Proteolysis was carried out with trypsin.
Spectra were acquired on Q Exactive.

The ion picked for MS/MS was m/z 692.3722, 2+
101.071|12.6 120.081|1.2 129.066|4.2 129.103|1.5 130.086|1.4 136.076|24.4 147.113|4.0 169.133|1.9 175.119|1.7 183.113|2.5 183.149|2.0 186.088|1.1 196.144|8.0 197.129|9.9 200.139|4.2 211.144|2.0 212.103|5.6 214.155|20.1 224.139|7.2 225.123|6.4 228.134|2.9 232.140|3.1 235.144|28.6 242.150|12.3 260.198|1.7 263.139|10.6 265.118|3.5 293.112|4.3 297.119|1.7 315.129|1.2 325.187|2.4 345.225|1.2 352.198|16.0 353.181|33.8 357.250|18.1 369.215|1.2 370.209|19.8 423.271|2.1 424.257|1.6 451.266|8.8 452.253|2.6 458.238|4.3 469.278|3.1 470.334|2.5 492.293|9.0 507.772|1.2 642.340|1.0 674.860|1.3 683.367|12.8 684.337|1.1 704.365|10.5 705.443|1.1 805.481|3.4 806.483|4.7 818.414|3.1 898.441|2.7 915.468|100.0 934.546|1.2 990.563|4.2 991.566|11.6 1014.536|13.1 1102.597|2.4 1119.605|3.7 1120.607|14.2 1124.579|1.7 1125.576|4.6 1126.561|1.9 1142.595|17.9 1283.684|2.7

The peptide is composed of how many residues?
It has 12 residues.

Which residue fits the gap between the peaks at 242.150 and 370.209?
The spacing of 128.059 matches glutamine (Q), whose residue mass is 128.059.

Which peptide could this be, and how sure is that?
1. QIQVPNPDFIGR, 0.99

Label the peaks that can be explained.
101.071 → a1+
120.081 → imm(F)
169.133 → VP-CO internal
175.119 → y1+
197.129 → VP internal
200.139 → QV-CO internal
212.103 → PN internal
214.155 → a2+
224.139 → b2-H2O+
225.123 → b2-NH3+
228.134 → QV internal
232.140 → y2+
242.150 → b2+
325.187 → QVP internal
345.225 → y3+
352.198 → b3-H2O+
353.181 → b3-NH3+
370.209 → b3+
451.266 → b4-H2O+
452.253 → b4-NH3+
458.238 → y8++
469.278 → b4+
492.293 → y4+
507.772 → y9++
683.367 → parent-H2O++
684.337 → PNPDFI internal
704.365 → y6+
818.414 → y7+
898.441 → y8-NH3+
915.468 → y8+
1014.536 → y9+
1124.579 → y10-H2O+
1125.576 → y10-NH3+
1142.595 → y10+
Looks chimeric with: VYEGQTSFLPLK (2+), giving y1+ 147.113, y2+ 260.198, b2+ 263.139, y3+ 357.250, y4+ 470.334, y7+ 805.481, y9+ 990.563, y10+ 1119.605